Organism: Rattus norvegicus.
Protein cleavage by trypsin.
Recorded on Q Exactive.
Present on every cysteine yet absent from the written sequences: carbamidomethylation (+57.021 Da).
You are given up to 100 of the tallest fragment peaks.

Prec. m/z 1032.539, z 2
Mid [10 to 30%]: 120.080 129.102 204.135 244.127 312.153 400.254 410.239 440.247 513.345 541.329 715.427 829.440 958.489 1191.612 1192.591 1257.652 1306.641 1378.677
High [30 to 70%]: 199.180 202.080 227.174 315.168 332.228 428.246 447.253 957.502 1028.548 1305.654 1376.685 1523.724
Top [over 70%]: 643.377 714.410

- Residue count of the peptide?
  20 residues long.

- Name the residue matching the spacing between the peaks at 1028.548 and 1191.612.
  Here the gap is 163.064, a match for tyrosine (Y) with its residue mass of 163.063.

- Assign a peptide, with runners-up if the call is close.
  {"LLSNLFANYAGADAPVDKGK": "very strong"}

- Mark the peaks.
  [(120.08, "immonium F"), (129.10, "y1-H2O+"), (199.18, "a2+"), (202.08, "int(SN)"), (204.14, "y2+"), (227.17, "b2+"), (244.13, "int(DK)"), (312.15, "int(PVD)"), (315.17, "int(LSN)"), (332.23, "y3+"), (400.25, "a4+"), (410.24, "b4-H2O+"), (428.25, "b4+"), (440.25, "int(PVDK)"), (447.25, "y4+"), (541.33, "b5+"), (643.38, "y6+"), (714.41, "y7+"), (829.44, "y8+"), (957.50, "y10+"), (1028.55, "y11+"), (1191.61, "y12+"), (1305.65, "y13+"), (1376.69, "y14+"), (1523.72, "y15+")]

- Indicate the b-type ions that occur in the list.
  b2, b4 and b5.

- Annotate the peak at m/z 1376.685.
  For m/z 1376.685, the assignment is y14+: the last 14 residues (ANYAGADAPVDKGK), charge 1+.